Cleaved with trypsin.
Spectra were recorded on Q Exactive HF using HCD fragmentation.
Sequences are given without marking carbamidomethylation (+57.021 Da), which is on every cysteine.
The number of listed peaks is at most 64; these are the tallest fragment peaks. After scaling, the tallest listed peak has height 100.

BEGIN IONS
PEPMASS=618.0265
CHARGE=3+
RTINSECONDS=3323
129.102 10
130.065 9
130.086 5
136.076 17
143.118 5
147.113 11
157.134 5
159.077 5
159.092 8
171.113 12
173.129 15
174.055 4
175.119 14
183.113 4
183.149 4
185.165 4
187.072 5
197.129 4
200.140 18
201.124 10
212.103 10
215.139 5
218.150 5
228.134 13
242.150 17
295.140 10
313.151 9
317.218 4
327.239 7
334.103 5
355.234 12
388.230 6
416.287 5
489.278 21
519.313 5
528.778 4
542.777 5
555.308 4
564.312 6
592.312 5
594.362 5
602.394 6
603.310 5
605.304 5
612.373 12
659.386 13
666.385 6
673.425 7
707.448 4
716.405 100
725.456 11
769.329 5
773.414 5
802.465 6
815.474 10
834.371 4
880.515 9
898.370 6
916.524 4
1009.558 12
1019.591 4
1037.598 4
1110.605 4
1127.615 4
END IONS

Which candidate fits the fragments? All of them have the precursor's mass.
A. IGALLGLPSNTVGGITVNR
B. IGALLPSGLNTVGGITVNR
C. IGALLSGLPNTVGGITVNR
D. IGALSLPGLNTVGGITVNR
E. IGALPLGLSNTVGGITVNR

Candidate C. b and y ions matched: 11 for A, 11 for B, 15 for C, 11 for D and 11 for E.

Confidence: 99%
Peak assignments:
y(1) 175.119
y(3) 388.230
y(4) 489.278
y(6) 659.386
y(7) 716.405
y(8) 815.474
y(9) 916.524
y(11) 1127.615
y(11)²⁺ 564.312
b(2) 171.113
b(3) 242.150
b(4) 355.234
b(7) 612.373
b(8) 725.456
b(11) 1037.598
y(11)-H2O²⁺ 555.308
b(7)-H2O 594.362
b(8)-H2O 707.448
b(11)-H2O 1019.591
a(2) 143.118
a(4) 327.239
int. LS-CO 173.129
int. LS-H2O 183.113
int. IT-H2O 197.129
int. LS 201.124
int. PN 212.103
int. IT 215.139
int. GGI 228.134
int. PNT-H2O 295.140
int. PNT 313.151